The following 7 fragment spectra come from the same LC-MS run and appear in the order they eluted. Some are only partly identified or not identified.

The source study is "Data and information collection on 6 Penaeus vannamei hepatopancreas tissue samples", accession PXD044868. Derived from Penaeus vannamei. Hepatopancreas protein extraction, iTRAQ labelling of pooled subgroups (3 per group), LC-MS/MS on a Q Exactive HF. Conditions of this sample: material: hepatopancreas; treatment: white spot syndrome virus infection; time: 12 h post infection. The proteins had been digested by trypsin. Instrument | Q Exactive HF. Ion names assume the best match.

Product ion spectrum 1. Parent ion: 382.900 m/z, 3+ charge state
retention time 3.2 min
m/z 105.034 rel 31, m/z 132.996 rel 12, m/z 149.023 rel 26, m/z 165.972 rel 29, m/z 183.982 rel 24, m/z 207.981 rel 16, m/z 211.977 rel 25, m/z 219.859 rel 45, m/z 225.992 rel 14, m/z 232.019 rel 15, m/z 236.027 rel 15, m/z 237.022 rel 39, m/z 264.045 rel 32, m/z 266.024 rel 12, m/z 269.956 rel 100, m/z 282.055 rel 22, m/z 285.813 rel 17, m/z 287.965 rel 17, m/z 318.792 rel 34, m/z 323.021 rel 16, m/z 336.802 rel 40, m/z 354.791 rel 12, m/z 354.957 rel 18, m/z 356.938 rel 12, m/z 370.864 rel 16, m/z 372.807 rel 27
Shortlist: unknown

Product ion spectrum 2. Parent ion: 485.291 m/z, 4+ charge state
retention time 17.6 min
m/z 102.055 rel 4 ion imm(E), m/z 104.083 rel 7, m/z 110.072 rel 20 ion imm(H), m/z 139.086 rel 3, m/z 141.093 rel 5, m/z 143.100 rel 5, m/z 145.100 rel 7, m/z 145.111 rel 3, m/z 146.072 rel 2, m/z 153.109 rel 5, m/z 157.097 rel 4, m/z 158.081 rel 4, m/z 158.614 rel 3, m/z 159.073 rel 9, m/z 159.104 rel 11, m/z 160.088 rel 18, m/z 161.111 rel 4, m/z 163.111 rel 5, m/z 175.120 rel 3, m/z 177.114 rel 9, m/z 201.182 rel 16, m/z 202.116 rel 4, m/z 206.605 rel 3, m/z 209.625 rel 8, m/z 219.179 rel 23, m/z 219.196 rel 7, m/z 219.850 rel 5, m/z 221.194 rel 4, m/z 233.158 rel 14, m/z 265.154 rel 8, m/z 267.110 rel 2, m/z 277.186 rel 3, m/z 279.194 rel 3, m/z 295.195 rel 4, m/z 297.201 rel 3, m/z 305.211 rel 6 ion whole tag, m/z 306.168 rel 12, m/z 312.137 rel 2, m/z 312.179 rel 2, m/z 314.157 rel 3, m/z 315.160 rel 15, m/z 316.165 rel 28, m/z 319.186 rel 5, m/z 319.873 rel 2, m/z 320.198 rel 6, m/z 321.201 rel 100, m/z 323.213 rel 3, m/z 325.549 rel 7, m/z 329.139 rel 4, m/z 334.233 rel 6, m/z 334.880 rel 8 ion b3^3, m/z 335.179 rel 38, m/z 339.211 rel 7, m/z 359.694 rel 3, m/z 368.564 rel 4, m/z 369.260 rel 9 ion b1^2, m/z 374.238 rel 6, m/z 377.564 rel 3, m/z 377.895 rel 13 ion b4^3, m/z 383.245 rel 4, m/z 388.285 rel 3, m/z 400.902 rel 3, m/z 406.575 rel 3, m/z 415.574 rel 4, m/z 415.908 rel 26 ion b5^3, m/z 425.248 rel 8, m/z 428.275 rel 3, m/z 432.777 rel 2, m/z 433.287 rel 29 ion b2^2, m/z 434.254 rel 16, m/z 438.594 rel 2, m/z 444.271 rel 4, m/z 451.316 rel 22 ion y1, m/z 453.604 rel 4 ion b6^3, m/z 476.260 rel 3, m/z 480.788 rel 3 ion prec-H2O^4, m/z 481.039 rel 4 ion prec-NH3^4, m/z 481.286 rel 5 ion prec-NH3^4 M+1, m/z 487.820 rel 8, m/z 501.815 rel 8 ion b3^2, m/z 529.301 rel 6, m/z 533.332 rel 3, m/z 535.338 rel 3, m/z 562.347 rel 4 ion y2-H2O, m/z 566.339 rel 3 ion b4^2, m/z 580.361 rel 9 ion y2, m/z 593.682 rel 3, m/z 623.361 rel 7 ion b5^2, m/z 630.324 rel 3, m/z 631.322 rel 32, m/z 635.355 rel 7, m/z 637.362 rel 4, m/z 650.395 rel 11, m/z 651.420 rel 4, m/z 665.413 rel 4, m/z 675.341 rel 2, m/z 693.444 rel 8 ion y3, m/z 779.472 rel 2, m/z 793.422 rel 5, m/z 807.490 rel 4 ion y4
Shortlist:
#1 [iTRAQ8plex]-K[iTRAQ8plex]QHENLEK[iTRAQ8plex] - 85%
PTMs: an iTRAQ 8-plex tag on the N-terminus, an iTRAQ 8-plex tag on K1 and an iTRAQ 8-plex tag on K8 | Chemical formula: C64[13C]21H144N23[15N]3O24 | Monoisotopic mass: 1937.1462 Da | Backbone bonds with an ion: 7 of 7 | Stretches of unproven order: none

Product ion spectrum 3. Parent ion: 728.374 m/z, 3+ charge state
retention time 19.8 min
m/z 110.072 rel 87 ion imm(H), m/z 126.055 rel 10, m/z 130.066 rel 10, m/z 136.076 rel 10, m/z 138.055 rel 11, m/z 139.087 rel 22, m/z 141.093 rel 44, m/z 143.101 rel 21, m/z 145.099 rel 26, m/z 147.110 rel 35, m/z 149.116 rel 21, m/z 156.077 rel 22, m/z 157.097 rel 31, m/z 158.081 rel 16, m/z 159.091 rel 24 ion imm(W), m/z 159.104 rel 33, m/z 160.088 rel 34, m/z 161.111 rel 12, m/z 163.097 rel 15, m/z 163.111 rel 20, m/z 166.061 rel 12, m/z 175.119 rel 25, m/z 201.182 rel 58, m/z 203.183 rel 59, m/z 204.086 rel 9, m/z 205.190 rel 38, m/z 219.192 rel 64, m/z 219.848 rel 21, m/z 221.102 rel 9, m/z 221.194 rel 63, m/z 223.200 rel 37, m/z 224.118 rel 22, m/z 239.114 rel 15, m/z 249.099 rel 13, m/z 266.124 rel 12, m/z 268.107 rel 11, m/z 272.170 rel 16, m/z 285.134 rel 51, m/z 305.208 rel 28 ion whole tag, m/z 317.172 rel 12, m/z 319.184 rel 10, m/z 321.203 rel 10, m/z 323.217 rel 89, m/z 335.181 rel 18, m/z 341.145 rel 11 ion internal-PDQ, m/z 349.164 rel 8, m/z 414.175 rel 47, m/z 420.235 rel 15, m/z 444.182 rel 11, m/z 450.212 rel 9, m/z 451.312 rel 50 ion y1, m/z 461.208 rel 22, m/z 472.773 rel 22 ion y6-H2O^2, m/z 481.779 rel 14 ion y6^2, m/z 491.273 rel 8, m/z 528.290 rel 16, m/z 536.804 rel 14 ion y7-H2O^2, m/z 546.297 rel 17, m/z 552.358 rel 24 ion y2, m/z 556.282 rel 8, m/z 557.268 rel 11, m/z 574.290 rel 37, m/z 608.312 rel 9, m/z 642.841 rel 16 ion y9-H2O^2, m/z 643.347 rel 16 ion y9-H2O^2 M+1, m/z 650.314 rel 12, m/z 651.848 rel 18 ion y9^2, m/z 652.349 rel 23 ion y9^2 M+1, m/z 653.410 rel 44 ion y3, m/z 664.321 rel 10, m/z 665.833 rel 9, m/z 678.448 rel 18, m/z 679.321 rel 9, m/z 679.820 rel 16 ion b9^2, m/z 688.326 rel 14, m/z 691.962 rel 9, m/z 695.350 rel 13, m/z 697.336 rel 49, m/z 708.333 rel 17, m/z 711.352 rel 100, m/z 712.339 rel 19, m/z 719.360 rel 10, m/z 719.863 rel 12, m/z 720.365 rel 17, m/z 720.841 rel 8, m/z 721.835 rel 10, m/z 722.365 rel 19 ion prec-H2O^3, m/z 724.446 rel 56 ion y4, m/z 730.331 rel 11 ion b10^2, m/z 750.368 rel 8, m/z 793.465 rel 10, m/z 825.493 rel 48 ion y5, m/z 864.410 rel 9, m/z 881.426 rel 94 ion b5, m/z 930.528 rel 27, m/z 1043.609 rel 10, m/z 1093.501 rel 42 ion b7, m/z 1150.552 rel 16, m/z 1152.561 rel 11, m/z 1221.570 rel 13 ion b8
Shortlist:
#1 [iTRAQ8plex]-WSTSDPDQHTATTK[iTRAQ8plex] - 95%
PTMs: an iTRAQ 8-plex tag on the N-terminus and an iTRAQ 8-plex tag on K14 | Chemical formula: C80[13C]14H147N25[15N]2O32 | Monoisotopic mass: 2182.1116 Da | Backbone bonds with an ion: 8 of 13 | Stretches of unproven order: W1-D5, P6-D7

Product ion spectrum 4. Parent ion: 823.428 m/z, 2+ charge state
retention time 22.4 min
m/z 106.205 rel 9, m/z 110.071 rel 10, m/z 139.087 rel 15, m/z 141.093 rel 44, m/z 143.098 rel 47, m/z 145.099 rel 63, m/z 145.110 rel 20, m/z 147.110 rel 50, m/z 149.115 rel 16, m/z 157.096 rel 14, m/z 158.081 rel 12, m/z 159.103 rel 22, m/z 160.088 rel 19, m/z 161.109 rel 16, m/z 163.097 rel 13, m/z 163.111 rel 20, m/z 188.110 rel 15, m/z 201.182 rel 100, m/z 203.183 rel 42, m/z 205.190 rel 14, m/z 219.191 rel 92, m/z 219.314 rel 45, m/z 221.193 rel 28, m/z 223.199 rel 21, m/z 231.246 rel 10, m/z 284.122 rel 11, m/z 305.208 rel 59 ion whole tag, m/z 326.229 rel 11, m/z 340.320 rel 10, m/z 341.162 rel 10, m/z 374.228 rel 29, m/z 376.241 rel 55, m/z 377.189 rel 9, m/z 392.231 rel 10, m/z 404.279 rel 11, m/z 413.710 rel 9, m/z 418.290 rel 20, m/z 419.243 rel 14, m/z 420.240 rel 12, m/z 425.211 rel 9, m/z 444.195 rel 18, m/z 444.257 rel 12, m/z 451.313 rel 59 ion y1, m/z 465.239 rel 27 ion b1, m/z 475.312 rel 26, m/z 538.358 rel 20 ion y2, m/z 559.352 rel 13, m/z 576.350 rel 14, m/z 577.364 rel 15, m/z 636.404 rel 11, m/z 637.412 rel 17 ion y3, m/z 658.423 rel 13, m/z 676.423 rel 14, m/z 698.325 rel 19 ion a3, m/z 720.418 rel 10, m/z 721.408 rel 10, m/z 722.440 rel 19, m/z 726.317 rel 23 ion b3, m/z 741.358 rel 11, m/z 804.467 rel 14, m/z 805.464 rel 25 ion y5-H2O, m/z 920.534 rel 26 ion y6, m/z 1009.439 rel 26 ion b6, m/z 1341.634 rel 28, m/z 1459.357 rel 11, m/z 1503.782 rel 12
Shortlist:
#1 [iTRAQ8plex]-C[Carbamidomethyl]TC[Carbamidomethyl]PADVSK[iTRAQ8plex] - 45%

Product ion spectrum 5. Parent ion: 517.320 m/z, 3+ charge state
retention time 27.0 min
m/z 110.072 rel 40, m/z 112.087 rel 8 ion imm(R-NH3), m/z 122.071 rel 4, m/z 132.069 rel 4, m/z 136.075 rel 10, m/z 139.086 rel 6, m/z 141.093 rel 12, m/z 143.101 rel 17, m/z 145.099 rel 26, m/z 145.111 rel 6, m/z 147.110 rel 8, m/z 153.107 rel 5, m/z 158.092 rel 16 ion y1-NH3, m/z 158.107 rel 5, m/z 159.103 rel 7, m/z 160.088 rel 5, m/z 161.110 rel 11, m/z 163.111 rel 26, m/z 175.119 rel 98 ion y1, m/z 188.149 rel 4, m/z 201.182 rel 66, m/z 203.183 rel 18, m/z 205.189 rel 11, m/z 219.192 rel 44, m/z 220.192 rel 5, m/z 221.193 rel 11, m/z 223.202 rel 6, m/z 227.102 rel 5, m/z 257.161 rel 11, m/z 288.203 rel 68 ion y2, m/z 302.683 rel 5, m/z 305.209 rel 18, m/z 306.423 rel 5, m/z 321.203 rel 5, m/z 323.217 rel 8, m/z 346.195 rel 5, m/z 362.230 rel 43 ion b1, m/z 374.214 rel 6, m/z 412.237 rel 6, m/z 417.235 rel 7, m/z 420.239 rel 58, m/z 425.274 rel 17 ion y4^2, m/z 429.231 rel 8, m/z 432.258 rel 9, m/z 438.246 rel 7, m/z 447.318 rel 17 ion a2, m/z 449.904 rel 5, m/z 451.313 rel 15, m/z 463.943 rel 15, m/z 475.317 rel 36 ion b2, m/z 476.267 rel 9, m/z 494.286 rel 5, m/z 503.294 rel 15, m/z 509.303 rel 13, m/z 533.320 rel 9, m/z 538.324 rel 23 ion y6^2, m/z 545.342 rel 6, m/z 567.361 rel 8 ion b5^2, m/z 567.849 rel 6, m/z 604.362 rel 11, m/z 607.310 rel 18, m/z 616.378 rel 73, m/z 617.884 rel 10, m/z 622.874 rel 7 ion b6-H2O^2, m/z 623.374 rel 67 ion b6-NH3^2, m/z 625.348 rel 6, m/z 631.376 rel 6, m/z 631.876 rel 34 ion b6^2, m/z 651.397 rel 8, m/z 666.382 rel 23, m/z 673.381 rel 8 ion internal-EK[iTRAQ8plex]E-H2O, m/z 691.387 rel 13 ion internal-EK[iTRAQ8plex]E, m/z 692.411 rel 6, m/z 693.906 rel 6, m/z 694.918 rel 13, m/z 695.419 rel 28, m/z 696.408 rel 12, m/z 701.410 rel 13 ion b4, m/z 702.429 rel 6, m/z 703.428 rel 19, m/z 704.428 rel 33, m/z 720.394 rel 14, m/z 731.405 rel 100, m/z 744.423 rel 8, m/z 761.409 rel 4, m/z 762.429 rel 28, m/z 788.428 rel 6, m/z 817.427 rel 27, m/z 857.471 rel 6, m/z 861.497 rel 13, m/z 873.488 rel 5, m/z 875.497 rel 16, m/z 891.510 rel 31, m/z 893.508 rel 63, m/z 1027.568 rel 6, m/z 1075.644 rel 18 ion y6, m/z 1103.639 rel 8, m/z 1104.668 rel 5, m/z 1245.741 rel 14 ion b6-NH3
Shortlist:
#1 [iTRAQ8plex]-GLPEK[iTRAQ8plex]ELR - 85%
PTMs: an iTRAQ 8-plex tag on the N-terminus and an iTRAQ 8-plex tag on K5 | Chemical formula: C55[13C]14H120N18[15N]2O19 | Monoisotopic mass: 1548.9449 Da | Backbone bonds with an ion: 6 of 7 | Stretches of unproven order: P3-E4

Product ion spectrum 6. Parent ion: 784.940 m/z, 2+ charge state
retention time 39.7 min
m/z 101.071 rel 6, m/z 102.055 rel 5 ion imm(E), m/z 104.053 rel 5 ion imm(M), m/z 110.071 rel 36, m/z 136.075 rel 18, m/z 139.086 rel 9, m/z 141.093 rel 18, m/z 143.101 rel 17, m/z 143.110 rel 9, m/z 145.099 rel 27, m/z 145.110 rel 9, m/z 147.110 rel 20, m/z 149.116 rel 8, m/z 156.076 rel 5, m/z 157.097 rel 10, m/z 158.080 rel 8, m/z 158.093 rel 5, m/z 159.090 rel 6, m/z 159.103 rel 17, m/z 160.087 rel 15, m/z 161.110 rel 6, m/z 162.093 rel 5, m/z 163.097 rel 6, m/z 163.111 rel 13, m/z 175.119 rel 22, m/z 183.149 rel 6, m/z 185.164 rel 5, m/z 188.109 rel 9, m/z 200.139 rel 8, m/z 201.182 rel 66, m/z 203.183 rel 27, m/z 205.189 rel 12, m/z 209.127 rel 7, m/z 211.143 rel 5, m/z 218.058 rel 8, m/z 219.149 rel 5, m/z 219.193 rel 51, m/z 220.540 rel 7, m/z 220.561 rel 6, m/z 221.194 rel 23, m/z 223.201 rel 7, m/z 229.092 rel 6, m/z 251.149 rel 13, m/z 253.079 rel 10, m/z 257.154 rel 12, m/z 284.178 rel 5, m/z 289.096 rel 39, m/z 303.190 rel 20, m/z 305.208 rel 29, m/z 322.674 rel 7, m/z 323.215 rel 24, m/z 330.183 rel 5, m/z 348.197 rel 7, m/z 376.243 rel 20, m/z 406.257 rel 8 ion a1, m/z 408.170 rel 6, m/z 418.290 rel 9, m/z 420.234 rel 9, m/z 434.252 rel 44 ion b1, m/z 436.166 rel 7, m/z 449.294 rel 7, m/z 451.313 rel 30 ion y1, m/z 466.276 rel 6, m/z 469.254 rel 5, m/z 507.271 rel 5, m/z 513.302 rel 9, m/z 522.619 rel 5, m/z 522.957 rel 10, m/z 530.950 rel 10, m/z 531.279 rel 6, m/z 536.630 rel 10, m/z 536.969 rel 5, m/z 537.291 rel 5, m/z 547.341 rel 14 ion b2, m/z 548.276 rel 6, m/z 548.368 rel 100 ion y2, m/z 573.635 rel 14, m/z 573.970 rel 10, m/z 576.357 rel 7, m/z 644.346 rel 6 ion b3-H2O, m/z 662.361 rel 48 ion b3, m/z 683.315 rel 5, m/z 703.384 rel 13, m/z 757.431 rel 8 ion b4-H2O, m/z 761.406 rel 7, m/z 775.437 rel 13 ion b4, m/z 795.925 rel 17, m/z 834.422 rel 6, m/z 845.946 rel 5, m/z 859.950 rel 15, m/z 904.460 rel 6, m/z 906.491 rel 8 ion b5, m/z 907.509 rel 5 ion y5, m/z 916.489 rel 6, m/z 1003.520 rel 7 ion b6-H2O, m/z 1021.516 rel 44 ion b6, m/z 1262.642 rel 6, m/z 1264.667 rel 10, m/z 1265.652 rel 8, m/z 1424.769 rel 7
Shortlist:
#1 [iTRAQ8plex]-ELDIMDPK[iTRAQ8plex] - 90%
PTMs: an iTRAQ 8-plex tag on the N-terminus and an iTRAQ 8-plex tag on K8 | Chemical formula: C55[13C]14H117N15[15N]2O21S | Monoisotopic mass: 1567.8741 Da | Backbone bonds with an ion: 7 of 7 | Stretches of unproven order: none

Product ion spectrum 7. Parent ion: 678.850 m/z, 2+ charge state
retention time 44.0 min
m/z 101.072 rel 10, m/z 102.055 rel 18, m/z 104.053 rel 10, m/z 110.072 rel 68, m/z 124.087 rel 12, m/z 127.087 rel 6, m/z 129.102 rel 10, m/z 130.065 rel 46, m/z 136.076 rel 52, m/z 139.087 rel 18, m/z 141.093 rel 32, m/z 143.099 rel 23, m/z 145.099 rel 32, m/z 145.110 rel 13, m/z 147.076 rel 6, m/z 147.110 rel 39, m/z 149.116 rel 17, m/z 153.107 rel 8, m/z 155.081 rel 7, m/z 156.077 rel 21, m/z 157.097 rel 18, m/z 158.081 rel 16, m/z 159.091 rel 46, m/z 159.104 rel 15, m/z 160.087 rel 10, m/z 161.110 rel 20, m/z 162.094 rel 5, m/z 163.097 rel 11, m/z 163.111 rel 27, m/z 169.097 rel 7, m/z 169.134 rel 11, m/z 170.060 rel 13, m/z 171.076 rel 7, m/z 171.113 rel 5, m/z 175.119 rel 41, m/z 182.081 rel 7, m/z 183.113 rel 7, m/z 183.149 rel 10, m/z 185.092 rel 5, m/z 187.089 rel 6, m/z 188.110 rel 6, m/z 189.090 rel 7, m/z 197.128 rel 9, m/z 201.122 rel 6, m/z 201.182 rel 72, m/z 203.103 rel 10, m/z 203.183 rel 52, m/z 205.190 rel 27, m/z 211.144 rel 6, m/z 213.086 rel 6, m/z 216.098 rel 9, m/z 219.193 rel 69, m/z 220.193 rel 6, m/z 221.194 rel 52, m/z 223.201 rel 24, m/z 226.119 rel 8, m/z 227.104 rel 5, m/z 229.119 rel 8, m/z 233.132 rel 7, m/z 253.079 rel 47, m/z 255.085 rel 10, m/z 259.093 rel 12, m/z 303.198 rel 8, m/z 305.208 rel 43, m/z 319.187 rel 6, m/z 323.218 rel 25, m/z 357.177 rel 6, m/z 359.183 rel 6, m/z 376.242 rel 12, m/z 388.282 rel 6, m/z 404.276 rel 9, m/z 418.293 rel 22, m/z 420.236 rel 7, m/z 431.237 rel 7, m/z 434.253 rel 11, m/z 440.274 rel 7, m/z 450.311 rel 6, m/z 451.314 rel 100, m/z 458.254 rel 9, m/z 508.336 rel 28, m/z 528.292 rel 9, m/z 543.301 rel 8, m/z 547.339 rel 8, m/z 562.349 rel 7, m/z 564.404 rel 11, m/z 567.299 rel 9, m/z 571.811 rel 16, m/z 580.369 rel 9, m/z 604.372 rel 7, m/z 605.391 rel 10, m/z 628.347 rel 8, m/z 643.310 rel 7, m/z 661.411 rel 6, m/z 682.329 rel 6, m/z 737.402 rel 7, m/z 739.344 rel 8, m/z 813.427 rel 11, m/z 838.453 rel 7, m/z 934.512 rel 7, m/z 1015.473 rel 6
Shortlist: no confident match